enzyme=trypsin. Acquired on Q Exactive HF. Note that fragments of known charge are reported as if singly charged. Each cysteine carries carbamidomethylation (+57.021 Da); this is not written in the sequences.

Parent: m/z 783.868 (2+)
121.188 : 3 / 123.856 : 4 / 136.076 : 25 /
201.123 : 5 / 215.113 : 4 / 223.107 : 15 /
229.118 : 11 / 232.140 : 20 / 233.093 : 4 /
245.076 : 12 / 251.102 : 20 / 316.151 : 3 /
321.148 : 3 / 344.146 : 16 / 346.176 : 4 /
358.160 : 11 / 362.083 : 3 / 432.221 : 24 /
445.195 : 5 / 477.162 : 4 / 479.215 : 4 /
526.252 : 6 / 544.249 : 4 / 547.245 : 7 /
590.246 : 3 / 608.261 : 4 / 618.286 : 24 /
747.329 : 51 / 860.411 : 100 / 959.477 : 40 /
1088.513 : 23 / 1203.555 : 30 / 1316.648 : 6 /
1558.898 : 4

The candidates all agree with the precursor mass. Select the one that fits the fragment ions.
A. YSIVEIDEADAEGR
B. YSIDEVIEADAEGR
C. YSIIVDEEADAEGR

B, which is YSIDEVIEADAEGR.

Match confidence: almost certain, 99%
Ions assigned:
136.076,imm Y
201.123,internal SI
215.113,y2-NH3+
223.107,a2+
229.118,internal ID
232.140,y2+
233.093,b2-H2O+
245.076,internal DE
251.102,b2+
316.151,internal SID
344.146,internal DEV
346.176,b3-H2O+
358.160,internal IDE
432.221,y4+
445.195,internal SIDE
479.215,b4+
547.245,y5+
590.246,b5-H2O+
608.261,b5+
618.286,y6+
747.329,y7+
860.411,y8+
959.477,y9+
1088.513,y10+
1203.555,y11+
1316.648,y12+